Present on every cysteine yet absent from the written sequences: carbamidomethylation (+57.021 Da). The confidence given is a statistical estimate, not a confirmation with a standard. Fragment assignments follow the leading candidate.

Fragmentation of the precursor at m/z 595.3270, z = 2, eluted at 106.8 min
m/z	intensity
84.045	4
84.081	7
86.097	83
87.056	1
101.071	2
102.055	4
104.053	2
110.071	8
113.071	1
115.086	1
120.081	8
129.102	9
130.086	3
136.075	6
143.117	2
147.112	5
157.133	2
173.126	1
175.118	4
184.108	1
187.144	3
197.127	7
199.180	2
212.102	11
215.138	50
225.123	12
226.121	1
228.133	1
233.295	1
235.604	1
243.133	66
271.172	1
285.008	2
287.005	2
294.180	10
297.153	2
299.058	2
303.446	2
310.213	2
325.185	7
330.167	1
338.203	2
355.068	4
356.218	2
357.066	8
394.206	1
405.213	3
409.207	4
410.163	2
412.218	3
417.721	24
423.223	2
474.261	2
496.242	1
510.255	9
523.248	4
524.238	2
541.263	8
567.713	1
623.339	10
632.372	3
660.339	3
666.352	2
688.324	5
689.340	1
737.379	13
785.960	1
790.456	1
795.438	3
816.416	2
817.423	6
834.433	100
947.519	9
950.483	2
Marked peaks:
84.05 → immonium E-H2O
84.08 → immonium K-NH3
86.10 → immonium L/I
87.06 → immonium N
102.06 → a1
120.08 → immonium F
129.10 → y1-H2O
130.09 → y1-NH3
147.11 → y1
184.11 → PN-CO internal
212.10 → PN internal
215.14 → a2
225.12 → b2-H2O
228.13 → NL internal
243.13 → b2
294.18 → y2
325.19 → IPN internal
330.17 → LSE internal
338.20 → b3-H2O
356.22 → b3
405.21 → y3-H2O
409.21 → y7-NH3++
412.22 → PNLS internal
417.72 → y7++
423.22 → y3
474.26 → y8++
510.26 → y4
541.26 → PNLSE internal
623.34 → y5
688.32 → PNLSEF internal
737.38 → y6
816.42 → y7-H2O
834.43 → y7
947.52 → y8
Best match: ELIPNLSEFK (99%)
PTMs: none
Bonds covered: 8 of 9
Organism: Bacillus atrophaeus
Precursor neutral mass: 1188.639 Da
Residues whose order the peaks leave open: E1-L2

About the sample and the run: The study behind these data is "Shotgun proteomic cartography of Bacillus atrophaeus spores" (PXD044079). The sample was sourced from Bacillus atrophaeus ATCC 9372. The sample: strain: ATCC 9372; material: spores; extract: SDS-PAGE single band, trypsin digest. The proteins were cleaved with trypsin. Tandem mass spectra were obtained on Q Exactive HF.